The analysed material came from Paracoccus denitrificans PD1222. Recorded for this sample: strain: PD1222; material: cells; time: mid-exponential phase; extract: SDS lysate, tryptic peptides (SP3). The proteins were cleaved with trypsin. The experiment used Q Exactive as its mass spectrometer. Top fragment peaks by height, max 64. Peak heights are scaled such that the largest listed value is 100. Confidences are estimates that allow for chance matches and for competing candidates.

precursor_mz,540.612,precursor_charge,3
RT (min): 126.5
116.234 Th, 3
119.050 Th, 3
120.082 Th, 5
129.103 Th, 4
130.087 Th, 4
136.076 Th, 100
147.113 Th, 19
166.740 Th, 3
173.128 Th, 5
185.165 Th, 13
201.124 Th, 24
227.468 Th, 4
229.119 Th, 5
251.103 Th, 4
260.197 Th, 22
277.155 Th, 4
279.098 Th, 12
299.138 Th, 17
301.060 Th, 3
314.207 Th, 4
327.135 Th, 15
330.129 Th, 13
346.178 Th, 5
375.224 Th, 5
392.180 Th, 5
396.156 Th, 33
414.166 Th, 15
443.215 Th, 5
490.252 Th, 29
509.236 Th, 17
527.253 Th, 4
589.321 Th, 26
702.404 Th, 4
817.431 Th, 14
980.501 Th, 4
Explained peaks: y1 = 147.113, y2 = 260.197, y3 = 375.224, y4 = 490.252, y5 = 589.321, y6 = 702.404, y7 = 817.431, y8 = 980.501, b2 = 327.135, b3 = 414.166, b4 = 527.253, y1-H2O = 129.103, y1-NH3 = 130.087, b3-H2O = 396.156, b4-H2O = 509.236, a2 = 299.138, int(SI-CO) = 173.128, int(SI) = 201.124, int(DL) = 229.119, int(YS) = 251.103, int(IY) = 277.155, int(YD) = 279.098, int(SII) = 314.207, int(VDD) = 330.129, int(IYD) = 392.180, int(DLVD) = 443.215, immonium Y = 136.076
Assignment: YYSIIYDLVDDIK, 0.99
Modified residues: none
Chemical formula: C77H114N14O24
Matched intensity: 91%
Bonds covered: 11 of 12
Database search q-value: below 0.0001
Organism: Paracoccus denitrificans
Neutral mass: 1618.814 Da
Residues whose order the peaks leave open: none